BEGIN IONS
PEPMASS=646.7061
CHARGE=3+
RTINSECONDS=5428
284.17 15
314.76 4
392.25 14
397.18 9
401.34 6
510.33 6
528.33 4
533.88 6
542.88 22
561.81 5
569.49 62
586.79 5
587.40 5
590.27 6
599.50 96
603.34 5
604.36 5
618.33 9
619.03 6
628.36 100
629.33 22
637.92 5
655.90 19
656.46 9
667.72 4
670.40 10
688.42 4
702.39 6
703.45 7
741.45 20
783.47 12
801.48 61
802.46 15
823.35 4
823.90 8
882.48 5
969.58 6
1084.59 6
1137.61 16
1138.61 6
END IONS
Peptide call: [+304.2071]-AAGPSLPADLLPIADGR
Probability: 90%
Modifications: a TMTpro tag on the N-terminus | Chemical formula: C80[13C]7H145N21[15N]2O26 | Monoisotopic mass: 1937.0907 Da | Backbone bonds with an ion: 6 of 16 | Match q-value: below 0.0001 | Taxon: Streptomyces formicae | Precursor neutral mass: 1937.096 Da | Stretches of unproven order: A1-S5, P7-D9, P12-G16
Explained peaks: 314.76 = y6^2 | 533.88 = b9-H2O^2 | 542.88 = b9^2 | 569.49 = y11^2 | 599.50 = b10^2 | 628.36 = y6 | 629.33 = y6+i | 655.90 = b11^2 | 670.40 = b5-H2O | 688.42 = b5 | 741.45 = y7 | 783.47 = b6-H2O | 801.48 = b6 | 802.46 = b6+i | 882.48 = b16^2 | 1084.59 = b9 | 1137.61 = y11 | 1138.61 = y11+i

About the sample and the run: Source organism: Streptomyces formicae. Conditions of this sample: material: whole-cell biomass; medium: SFM agar; time: 5 days growth. The proteins had been digested by trypsin. Peptides were fragmented with CID and the spectra were recorded on Orbitrap Eclipse. Fragment tolerance: 0.5 m/z.